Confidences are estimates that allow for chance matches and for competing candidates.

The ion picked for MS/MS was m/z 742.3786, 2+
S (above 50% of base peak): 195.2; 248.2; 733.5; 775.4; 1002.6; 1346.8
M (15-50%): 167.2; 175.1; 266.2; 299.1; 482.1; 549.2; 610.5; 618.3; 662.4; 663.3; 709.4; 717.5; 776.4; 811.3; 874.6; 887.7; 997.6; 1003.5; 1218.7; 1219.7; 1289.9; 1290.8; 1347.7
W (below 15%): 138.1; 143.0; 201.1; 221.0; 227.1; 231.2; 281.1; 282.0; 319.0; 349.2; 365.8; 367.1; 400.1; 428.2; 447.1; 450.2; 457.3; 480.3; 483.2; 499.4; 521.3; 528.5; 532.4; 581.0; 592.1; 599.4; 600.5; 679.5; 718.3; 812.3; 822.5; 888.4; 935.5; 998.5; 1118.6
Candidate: HGATDQVLLSGTER
Match probability: 0.99
Modifications: none
Elemental formula: C61H102N20O23
Calculated monoisotopic mass: 1482.7427 Da
Explained intensity: 66%
Backbone bonds with an ion: 10 of 13
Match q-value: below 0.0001
Taxon: Mycolicibacterium smegmatis
Annotated peaks:
195.2  b_2
1346.8  y_13
733.5  prec-H2O^2
248.2  b_3-H2O
1002.6  y_9
775.4  y_7
1289.9  y_12
1218.7  y_11
175.1  y_1
874.6  y_8
482.1  b_5
266.2  b_3
662.4  y_6
549.2  y_5
1347.7  y_13 iso1
709.4  b_7
167.2  a_2
1290.8  y_12 iso1
1219.7  y_11 iso1
776.4  y_7 iso1
1003.5  y_9 iso1
349.2  b_4-H2O
483.2  b_5 iso1
822.5  b_8
367.1  b_4
935.5  b_9

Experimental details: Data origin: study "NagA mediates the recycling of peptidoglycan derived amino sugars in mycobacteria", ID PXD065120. The sample was obtained from Mycolicibacterium smegmatis. The sample: material: whole cells; medium: Middlebrook 7H9; time: mid-exponential phase (OD600 0.8); genotype: nagA deletion mutant. The proteins were cleaved with trypsin. The instrument was Orbitrap Fusion. The fragment scans are low resolution (about ±0.5 m/z).